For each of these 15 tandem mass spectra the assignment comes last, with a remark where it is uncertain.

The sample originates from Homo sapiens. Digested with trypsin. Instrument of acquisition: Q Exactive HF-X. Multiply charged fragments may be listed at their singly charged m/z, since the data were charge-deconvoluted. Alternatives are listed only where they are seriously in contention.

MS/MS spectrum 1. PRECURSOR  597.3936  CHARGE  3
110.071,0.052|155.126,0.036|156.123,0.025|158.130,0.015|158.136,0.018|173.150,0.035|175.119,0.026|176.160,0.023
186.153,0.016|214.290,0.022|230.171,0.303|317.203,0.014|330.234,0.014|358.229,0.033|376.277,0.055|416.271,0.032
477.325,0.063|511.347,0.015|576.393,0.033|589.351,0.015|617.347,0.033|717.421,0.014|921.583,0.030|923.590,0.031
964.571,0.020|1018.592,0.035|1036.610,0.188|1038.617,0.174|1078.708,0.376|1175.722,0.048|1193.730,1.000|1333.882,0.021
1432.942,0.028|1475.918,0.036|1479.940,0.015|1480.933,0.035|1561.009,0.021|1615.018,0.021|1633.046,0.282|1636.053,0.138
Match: [TMT6plex]-QVGK[TMT6plex]EK[TMT6plex]GK[TMT6plex] - 90%
Annotated peaks: y1 = 376.277, y6 = 1333.882, y7 = 1432.942, b1 = 358.229, y2-NH3 = 416.271, a1 = 330.234, cleaved tag = 230.171

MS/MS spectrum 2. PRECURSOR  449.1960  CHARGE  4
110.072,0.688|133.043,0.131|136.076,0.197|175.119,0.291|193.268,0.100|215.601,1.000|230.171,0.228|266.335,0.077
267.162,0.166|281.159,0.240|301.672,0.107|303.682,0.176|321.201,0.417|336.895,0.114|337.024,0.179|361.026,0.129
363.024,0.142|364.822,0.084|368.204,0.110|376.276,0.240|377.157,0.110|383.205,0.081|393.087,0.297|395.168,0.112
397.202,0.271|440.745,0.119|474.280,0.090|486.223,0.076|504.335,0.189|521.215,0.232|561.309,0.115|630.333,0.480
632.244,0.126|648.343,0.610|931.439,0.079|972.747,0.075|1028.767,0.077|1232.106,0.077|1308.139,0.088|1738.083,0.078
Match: [TMT6plex]-HGHSYC[Carbamidomethyl]SSQGC[Carbamidomethyl]ER - 90%
Annotated peaks: y1 = 175.119, y4 = 521.215, b3 = 561.309, b3++ = 281.159, b4 = 648.343, b6++ = 486.223, y5-NH3 = 632.244, b4-H2O = 630.333, b5-H2O++ = 397.202, imm. H = 110.072, imm. C(cam) = 133.043, imm. Y = 136.076, cleaved tag = 230.171

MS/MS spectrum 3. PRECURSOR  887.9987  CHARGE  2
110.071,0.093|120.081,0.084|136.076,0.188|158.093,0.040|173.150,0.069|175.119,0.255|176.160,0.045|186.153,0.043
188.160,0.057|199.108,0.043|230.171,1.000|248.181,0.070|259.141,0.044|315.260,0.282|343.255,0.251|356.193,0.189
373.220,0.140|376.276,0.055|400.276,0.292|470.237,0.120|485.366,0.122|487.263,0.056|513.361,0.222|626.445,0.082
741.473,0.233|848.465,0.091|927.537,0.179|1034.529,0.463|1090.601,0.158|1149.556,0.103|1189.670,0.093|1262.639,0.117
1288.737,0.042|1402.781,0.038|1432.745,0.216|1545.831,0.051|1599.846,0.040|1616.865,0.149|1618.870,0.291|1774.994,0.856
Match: [TMT6plex]-IGIIDGEYVVNPTR - 99%
Annotated peaks: y1 = 175.119, y3 = 373.220, y4 = 487.263, y7 = 848.465, y9 = 1034.529, y10 = 1149.556, y11 = 1262.639, y13 = 1432.745, b1 = 343.255, b2 = 400.276, b3 = 513.361, b4 = 626.445, b5 = 741.473, b7 = 927.537, b8 = 1090.601, b9 = 1189.670, b10 = 1288.737, b11 = 1402.781, y1-NH3 = 158.093, y2-NH3 = 259.141, y3-NH3 = 356.193, y4-NH3 = 470.237, a1 = 315.260, a3 = 485.366, parent = 1774.994, int(PT) = 199.108, imm. Y = 136.076, cleaved tag = 230.171

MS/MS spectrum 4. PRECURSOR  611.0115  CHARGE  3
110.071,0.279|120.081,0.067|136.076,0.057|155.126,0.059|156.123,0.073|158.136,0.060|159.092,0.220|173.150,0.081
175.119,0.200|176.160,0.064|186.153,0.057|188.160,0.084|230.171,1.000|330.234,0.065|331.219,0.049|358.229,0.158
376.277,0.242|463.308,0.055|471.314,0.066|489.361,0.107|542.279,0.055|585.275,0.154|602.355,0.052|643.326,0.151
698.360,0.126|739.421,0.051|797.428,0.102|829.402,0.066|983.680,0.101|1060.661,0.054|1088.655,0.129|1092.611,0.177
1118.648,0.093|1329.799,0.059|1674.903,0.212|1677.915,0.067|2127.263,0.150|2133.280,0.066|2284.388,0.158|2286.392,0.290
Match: [TMT6plex]-EK[TMT6plex]NFDEFSK[TMT6plex] - 90%
Annotated peaks: y1 = 376.277, y2 = 463.308, y4 = 739.421, b5 = 1092.611, a1 = 331.219, imm. F = 120.081, cleaved tag = 230.171

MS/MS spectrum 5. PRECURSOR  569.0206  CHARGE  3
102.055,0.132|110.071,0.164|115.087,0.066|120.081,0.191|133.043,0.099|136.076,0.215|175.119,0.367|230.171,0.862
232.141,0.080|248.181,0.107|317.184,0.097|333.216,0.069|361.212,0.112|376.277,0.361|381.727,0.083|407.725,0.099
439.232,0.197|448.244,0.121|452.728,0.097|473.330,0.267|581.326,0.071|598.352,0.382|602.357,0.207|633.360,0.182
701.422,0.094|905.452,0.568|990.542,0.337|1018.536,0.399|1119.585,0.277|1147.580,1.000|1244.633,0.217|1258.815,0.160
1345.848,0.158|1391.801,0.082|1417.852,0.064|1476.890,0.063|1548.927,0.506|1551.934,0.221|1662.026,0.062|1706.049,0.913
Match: [TMT6plex]-MSPTSLK[TMT6plex]ITLR - 90%
Annotated peaks: y1 = 175.119, b1 = 361.212, b2 = 448.244, b9 = 1417.852, a1 = 333.216, cleaved tag = 230.171

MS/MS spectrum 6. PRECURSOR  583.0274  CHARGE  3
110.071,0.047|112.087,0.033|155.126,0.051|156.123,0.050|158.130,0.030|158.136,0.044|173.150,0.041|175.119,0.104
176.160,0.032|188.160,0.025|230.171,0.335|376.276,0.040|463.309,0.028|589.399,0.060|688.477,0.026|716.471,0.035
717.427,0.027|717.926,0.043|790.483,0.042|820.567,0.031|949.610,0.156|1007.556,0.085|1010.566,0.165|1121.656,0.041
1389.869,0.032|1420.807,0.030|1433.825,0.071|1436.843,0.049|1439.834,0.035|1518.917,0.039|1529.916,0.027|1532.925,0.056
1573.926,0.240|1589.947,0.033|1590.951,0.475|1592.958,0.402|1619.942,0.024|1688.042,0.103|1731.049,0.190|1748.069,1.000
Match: [TMT6plex]-EK[TMT6plex]IEAEK[TMT6plex]GR - 70%
Annotated peaks: y1 = 175.119, y3 = 589.399, b2 = 716.471, a2 = 688.477, imm. R-NH3 = 112.087, cleaved tag = 230.171

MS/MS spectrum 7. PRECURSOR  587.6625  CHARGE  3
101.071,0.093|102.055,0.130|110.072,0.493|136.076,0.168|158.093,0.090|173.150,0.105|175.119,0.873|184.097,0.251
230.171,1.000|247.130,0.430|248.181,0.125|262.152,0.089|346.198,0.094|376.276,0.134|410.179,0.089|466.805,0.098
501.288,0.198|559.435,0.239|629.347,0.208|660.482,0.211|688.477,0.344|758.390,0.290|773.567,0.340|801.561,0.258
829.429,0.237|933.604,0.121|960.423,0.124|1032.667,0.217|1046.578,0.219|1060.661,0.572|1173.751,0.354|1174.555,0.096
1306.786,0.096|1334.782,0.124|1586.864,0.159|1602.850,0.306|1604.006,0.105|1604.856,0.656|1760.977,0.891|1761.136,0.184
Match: [TMT6plex]-TK[TMT6plex]IGTM[Oxidation]VEDHR - 70% or [TMT6plex]-K[TMT6plex]TIMQLC[Carbamidomethyl]HDR as its M+1 isotope - 15%
Annotated peaks, assuming the first: y1 = 175.119, y8 = 960.423, b2 = 688.477, b3 = 801.561, b8 = 1334.782, b10 = 1586.864, y1-NH3 = 158.093, y3-NH3 = 410.179, a2 = 660.482, a3 = 773.567, a8 = 1306.786, parent = 1760.977, imm. E = 102.055, imm. H = 110.072, cleaved tag = 230.171

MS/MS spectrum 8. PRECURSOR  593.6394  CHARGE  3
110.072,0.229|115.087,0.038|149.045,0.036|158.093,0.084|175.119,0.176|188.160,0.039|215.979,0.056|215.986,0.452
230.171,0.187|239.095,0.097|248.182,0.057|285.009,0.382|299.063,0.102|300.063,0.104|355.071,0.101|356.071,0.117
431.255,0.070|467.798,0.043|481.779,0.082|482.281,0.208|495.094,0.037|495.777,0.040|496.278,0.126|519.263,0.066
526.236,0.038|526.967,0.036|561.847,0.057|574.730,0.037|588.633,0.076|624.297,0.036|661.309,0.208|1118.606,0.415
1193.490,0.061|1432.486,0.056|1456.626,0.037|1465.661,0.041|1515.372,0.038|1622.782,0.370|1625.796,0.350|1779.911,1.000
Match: [TMT6plex]-K[TMT6plex]C[Carbamidomethyl]NEQPC[Carbamidomethyl]QTR - 90%
Annotated peaks: y1 = 175.119, y5 = 661.309, b3++ = 431.255, b4++ = 495.777, b5 = 1118.606, y1-NH3 = 158.093, cleaved tag = 230.171

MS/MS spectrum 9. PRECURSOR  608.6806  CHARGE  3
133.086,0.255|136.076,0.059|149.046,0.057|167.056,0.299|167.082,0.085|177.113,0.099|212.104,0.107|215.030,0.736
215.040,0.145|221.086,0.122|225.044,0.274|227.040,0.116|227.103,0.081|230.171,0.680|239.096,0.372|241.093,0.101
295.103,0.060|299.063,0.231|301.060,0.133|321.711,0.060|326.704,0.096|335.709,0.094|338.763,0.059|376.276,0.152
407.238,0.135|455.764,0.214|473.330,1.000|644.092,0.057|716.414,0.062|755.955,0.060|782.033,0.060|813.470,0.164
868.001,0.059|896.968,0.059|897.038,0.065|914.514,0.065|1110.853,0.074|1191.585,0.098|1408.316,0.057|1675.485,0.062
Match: [Acetyl]-TTPNK[TMT6plex]TPPGADPK[TMT6plex] - 90%
Annotated peaks: y1 = 376.276, y2 = 473.330, y5 = 716.414, y7++ = 455.764, b5 = 813.470, b5++ = 407.238, b6 = 914.514, b2-H2O = 227.103, cleaved tag = 230.171

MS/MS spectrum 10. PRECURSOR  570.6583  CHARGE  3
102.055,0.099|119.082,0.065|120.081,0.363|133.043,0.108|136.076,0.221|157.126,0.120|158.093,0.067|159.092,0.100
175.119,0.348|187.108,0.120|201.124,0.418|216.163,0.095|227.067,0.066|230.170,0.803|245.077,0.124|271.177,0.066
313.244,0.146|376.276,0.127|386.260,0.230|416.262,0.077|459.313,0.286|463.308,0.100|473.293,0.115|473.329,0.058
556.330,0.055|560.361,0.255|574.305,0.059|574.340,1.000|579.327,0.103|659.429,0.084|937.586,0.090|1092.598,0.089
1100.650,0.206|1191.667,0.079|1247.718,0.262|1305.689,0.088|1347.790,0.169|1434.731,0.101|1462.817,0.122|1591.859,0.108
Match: [TMT6plex]-SYVITGSWNPK[TMT6plex] - 90%
Annotated peaks: y1 = 376.276, y2 = 473.329, b3 = 579.327, imm. Y = 136.076, imm. W = 159.092, cleaved tag = 230.170

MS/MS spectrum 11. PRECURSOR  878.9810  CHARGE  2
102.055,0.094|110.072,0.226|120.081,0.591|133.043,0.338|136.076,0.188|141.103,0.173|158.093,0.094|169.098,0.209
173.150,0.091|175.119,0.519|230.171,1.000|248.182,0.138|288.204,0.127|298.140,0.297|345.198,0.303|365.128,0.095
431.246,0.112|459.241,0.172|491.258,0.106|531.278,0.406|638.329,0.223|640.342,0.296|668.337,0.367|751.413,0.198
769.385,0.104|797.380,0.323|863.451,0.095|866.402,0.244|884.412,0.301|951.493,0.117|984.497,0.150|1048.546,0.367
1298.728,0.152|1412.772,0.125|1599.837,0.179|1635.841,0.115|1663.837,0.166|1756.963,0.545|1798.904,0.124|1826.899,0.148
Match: [TMT6plex]-DNPTAQQIMQLLR - 90%
Annotated peaks: y1 = 175.119, y2 = 288.204, y11 = 1298.728, y12 = 1412.772, b1 = 345.198, b2 = 459.241, b7 = 984.497, y1-NH3 = 158.093, a2 = 431.246, parent = 1756.963, cleaved tag = 230.171

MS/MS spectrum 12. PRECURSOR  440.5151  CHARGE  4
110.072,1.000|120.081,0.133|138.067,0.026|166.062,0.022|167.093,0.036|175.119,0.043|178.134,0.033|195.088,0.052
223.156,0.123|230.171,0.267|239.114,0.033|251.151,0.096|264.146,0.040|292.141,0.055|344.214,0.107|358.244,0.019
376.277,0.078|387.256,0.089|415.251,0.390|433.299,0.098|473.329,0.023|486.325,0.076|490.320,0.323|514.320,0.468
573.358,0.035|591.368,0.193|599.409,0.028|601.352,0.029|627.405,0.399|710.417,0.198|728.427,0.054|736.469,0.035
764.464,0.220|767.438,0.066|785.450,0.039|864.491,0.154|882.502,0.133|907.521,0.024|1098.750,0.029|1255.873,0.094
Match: [TMT6plex]-NAVIHIPGHTGGK[TMT6plex] - 99%
Annotated peaks: y1 = 376.277, y2 = 433.299, y3 = 490.320, y4 = 591.368, y5 = 728.427, y6 = 785.450, y7 = 882.502, b1 = 344.214, b2 = 415.251, b3 = 514.320, b4 = 627.405, b5 = 764.464, y4-H2O = 573.358, y5-H2O = 710.417, y6-H2O = 767.438, y7-H2O = 864.491, a2 = 387.256, a3 = 486.325, a4 = 599.409, a5 = 736.469, int(GH-CO) = 167.093, int(GH) = 195.088, int(IH-CO) = 223.156, int(HT) = 239.114, int(IH) = 251.151, int(PGH) = 292.141, imm. H = 110.072, cleaved tag = 230.171

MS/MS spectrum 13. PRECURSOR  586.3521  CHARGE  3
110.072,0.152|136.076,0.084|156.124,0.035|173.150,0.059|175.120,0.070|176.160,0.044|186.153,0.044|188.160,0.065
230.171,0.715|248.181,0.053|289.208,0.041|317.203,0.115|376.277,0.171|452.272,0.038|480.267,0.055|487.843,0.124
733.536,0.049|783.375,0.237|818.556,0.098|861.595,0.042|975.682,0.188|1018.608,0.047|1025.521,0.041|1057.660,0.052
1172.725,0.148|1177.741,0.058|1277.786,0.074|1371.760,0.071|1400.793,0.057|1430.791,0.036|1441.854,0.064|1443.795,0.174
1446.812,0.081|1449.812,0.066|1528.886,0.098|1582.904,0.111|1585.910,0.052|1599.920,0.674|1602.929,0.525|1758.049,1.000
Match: [TMT6plex]-SYTSDLQK[TMT6plex]K[TMT6plex] - 99%
Annotated peaks: y1 = 376.277, y2 = 733.536, y3 = 861.595, y4++ = 487.843, y7 = 1277.786, b1 = 317.203, b2 = 480.267, b5 = 783.375, a1 = 289.208, a2 = 452.272, imm. Y = 136.076, cleaved tag = 230.171

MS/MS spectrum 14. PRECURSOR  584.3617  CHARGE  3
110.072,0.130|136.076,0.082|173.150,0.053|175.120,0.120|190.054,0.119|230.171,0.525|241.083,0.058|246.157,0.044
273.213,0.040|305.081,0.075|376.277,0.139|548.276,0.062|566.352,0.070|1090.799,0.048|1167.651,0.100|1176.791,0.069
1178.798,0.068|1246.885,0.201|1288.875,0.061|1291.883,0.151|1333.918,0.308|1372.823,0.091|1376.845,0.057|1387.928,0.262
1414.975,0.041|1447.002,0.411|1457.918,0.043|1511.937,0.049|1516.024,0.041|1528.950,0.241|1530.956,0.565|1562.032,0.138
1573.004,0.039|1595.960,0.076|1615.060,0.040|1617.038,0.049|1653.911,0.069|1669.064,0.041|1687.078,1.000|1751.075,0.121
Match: [Acetyl]-M[Oxidation]DLSGVK[TMT6plex]K[TMT6plex]K[TMT6plex] - 99%
Annotated peaks: y1 = 376.277, y3 = 1090.799, y5 = 1246.885, y6 = 1333.918, y7 = 1447.002, y8 = 1562.032, b1 = 190.054, b2 = 305.081, b2-CH4SO = 241.083, parent = 1751.075, cleaved tag = 230.171

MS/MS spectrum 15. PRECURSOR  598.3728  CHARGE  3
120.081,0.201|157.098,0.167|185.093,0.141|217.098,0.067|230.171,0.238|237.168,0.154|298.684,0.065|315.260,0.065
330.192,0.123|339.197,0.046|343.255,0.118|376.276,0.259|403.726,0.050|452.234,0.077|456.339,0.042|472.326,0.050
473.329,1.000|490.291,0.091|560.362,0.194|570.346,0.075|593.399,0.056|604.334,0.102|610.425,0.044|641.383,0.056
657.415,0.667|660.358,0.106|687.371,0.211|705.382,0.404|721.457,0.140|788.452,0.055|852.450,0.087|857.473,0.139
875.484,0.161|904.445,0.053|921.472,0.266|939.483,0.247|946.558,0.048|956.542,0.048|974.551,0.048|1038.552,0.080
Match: [TMT6plex]-LLHQVVEQLQK[TMT6plex] - 90%
Annotated peaks: y1 = 376.276, b1 = 343.255, b2 = 456.339, b3 = 593.399, b4 = 721.457, a1 = 315.260, cleaved tag = 230.171